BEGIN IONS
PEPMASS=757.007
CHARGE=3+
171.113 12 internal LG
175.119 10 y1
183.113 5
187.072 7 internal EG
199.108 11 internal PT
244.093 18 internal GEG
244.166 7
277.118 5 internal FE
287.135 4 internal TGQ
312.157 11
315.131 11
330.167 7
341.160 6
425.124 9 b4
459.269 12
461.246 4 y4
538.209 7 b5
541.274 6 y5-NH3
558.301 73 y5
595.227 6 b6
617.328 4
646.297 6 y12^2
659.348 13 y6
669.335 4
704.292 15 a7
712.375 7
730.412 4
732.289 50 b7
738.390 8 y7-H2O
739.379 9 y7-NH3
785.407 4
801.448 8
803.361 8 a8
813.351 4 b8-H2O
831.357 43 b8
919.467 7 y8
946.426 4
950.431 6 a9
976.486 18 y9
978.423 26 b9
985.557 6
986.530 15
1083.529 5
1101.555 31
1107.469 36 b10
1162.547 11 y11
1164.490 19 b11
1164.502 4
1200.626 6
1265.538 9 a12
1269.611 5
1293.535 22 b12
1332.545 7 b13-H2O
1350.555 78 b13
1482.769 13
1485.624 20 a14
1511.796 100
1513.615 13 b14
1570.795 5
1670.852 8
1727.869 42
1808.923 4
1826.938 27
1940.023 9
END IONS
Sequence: C[Pyro-carbamidomethyl]GSHLGHVFEGEGYPTPTGQR
Confidence in the match: favoured, 70%
Neutral mass: 2267.999 Da

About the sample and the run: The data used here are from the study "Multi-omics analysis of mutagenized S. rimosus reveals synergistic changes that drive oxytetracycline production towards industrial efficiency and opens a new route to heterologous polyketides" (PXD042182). Organism(s): Streptomyces rimosus subsp. rimosus. Experimental condition: material: cells. Digestion was done with trypsin. Recorded on Q Exactive HF. The software merged each recognised isotope cluster into one peak at charge 1.